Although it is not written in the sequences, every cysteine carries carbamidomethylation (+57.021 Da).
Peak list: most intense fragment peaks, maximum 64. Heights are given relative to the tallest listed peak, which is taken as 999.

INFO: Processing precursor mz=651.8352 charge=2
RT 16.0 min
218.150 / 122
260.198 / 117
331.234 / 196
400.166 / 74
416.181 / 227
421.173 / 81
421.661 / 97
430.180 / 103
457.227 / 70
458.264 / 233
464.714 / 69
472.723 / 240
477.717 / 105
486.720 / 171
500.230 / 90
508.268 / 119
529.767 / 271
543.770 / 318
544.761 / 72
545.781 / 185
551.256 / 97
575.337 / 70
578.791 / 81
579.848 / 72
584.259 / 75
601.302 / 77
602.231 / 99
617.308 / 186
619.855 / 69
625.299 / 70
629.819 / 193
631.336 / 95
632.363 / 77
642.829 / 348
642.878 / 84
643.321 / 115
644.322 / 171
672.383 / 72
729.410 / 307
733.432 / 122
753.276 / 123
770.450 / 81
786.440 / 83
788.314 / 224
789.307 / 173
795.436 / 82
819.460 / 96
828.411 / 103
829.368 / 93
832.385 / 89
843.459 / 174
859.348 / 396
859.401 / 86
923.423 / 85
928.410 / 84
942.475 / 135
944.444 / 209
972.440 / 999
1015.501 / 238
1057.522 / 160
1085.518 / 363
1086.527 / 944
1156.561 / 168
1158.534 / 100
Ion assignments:
* 218.150 = y2
* 331.234 = y3
* 458.264 = y8(2+)
* 601.302 = y11(2+)
* 788.314 = b7
* 859.348 = b8
* 430.180 = b8(2+)
* 972.440 = b9
* 486.720 = b9(2+)
* 1085.518 = b10
* 1156.561 = b11
* 578.791 = b11(2+)
* 421.173 = b8-H2O(2+)
* 421.661 = b8-NH3(2+)
* 477.717 = b9-H2O(2+)
* 944.444 = a9
* 1057.522 = a10
* 642.829 = precursor-H2O(2+)
* 643.321 = precursor-NH3(2+)
Proposed sequence: TGNDERDALLAK [98%]
Modifications: none
Theoretical neutral mass: 1301.6575 Da
Precursor mass error: -1.3 ppm
Intensity explained: 40%
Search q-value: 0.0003
Observed mass: 1301.656 Da
Probably co-isolated: AFAGDNPDKELK, charge 2, m/z 652.83; its peaks: y2 260.198, y5 632.363, y6 729.410, y7 843.459, y9 1015.501, b11 1158.534

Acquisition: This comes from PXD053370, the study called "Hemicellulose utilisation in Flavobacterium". Sample species: Flavobacterium sp. F52. The protease used was trypsin. The instrument in this experiment was Orbitrap Fusion.